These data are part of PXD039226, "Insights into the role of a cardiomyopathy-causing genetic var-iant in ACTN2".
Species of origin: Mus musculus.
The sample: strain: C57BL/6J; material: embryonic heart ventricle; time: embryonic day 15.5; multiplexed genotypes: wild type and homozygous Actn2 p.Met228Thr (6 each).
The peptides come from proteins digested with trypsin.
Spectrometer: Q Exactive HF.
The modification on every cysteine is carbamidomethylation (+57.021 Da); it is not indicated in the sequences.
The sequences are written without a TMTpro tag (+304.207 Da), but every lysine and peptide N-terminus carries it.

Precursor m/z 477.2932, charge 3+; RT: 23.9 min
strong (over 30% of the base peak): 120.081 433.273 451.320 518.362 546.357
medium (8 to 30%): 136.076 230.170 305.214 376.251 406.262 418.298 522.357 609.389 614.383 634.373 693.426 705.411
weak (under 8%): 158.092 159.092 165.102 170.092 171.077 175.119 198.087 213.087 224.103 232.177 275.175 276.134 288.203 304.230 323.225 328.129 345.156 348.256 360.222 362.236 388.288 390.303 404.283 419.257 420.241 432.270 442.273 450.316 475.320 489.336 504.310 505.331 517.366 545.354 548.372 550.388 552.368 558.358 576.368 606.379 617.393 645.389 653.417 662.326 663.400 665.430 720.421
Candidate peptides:
1. AGIFQSAK - 0.99
Chemical formula: C53[13C]14H110N12[15N]4O17
Theoretical neutral mass: 1428.8586 Da
Explained intensity: 66%
Backbone bonds with an ion: 7 of 7
Species: Mus musculus
Neutral mass: 1428.858 Da
Residues whose order the peaks leave open: none
Explained peaks:
  120.08 imm(F)
  276.13 int(FQ)
  305.21 tag ion
  348.26 a1
  360.22 y4-H2O^2
  376.25 b1
  433.27 b2
  451.32 y1
  505.33 y2-NH3
  518.36 a3
  522.36 y2
  546.36 b3
  609.39 y3
  665.43 a4
  693.43 b4
  720.42 y4-NH3